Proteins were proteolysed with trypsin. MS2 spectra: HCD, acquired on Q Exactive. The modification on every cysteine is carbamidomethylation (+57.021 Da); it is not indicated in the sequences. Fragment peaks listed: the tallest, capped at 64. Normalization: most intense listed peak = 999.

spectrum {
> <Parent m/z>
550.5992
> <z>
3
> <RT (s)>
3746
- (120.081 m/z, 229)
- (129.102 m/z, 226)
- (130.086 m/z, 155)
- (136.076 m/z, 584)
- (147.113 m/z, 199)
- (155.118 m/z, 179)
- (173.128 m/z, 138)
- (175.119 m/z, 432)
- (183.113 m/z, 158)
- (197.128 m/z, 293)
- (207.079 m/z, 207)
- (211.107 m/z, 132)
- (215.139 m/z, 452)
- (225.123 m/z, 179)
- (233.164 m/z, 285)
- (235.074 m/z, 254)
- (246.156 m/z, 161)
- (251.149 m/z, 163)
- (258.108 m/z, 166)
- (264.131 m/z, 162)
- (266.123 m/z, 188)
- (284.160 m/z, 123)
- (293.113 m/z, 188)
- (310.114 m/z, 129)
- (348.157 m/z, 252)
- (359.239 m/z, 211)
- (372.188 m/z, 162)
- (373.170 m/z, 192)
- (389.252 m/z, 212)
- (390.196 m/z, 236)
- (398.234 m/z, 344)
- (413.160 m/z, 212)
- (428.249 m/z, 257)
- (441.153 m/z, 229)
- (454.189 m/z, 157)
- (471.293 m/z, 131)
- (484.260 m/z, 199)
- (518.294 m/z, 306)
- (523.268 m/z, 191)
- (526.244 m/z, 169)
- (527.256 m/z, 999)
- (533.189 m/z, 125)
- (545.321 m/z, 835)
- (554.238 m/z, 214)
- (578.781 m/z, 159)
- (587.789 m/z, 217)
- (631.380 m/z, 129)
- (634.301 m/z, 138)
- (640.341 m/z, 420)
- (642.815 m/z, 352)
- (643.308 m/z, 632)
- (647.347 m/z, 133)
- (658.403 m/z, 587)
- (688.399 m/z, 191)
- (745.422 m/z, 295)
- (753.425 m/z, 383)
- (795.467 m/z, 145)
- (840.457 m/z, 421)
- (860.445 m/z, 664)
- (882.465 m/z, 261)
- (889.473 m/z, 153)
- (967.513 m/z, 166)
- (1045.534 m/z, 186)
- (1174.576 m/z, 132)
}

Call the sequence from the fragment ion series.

For precursor m/z 550.5992 and charge 3+: neutral mass 1648.776 Da.

From a start of water plus a proton (19.018), the y ions read from the C-terminal end:
y1 147.113: +128.095 = K
y3 390.196: +243.083 = maybe D + Q, or E + N, or G + W; order not shown
y4 527.256: +137.060 = H
y5 640.341: +113.085 = L/I
y6 753.425: +113.084 = L/I
y7 882.465: +129.040 = E
y8 1045.534: +163.069 = Y
y9 1174.576: +129.042 = E
From: last y ion; to: whole peptide (MH+); difference: 475.21 = a stretch of undetermined residues

b series, reading in from the N-terminus, initial value a proton (1.007):
b2 235.074: +234.067 = maybe M(+15.99) + S; order not shown
b3 348.157: +113.083 = L/I

Between the cleavages of b 348.157 and y 1174.576, by the precursor mass: 128.06 = Q

Combined: {234.067}LQEYELLH{243.083}K. These steps give only the mass of each gap. I and L are not distinguished.

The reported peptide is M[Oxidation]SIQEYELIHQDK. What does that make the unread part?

M[Oxidation]S weighs 234.067, for the gap of 234.067.
QD weighs 243.086, for the gap of 243.083.
Peptide mass: 1648.777 Da (calculated).

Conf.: near certain
Ions assigned: 147.113 (y1), 390.196 (y3), 527.256 (y4), 264.131 (y4++), 640.341 (y5), 753.425 (y6), 882.465 (y7), 1045.534 (y8), 523.268 (y8++), 1174.576 (y9), 587.789 (y9++), 235.074 (b2), 348.157 (b3), 129.102 (y1-H2O), 130.086 (y1-NH3), 372.188 (y3-H2O), 373.170 (y3-NH3), 578.781 (y9-H2O++), 642.815 (y10-H2O++), 643.308 (y10-NH3++), 284.160 (b3-CH4SO), 207.079 (a2), 136.076 (imm. Y)
Apparently also in the isolation window: MGDHLWIAR/2 at m/z 549.78, with 175.119 (y1), 246.156 (y2), 359.239 (y3), 441.153 (b4), 545.321 (y4), 554.238 (b5), 658.403 (y5), 967.513 (y8)